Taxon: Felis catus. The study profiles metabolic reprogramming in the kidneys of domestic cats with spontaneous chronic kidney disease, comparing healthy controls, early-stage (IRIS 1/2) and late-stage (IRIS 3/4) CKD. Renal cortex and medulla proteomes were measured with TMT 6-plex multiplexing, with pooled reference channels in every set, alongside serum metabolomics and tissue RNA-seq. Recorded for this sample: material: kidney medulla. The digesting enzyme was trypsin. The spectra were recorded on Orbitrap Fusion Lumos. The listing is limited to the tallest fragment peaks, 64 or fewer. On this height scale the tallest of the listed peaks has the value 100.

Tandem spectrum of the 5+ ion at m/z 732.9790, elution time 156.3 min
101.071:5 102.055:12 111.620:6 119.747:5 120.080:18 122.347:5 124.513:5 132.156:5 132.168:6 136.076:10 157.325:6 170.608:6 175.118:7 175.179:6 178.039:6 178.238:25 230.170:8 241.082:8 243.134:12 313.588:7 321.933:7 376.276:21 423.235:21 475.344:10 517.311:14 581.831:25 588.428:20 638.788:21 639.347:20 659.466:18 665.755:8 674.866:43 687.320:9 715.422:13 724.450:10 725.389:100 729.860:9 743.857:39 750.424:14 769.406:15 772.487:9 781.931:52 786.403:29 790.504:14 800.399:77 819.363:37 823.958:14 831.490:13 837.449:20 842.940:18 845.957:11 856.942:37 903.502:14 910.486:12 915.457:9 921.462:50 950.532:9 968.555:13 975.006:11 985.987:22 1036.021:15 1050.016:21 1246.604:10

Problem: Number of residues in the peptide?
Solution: 30 residues in total.

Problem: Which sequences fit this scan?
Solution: SSRPEFDWRDPLLLEEQLTADEILIRDTFR (99%)

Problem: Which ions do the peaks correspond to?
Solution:
mz,ion
101.07,imm(Q)
102.06,imm(E)
120.08,imm(F)
175.12,y1
243.13,LE internal
423.24,y3
517.31,y8++
581.83,y9++
638.79,b10++
639.35,y10++
674.87,y11++
687.32,b11++
725.39,y12++
743.86,b12++
781.93,y13++
800.40,b13++
819.36,b7
837.45,y14-NH3++
845.96,y14++
856.94,b14++
903.50,y7-NH3
910.49,y15++
921.46,b15++
975.01,y16++
985.99,b16++
1050.02,b17++

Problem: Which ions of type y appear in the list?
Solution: y1, y3, y8, y9, y10, y11, y12, y13, y14, y15 and y16.

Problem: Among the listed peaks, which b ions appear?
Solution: b7, b10, b11, b12, b13, b14, b15, b16 and b17.

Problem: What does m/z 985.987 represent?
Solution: m/z 985.987 corresponds to b16++, i.e. the first 16 residues (SSRPEFDWRDPLLLEE), charge 2+.

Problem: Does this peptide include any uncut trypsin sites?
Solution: 2 found, after R9 and R26.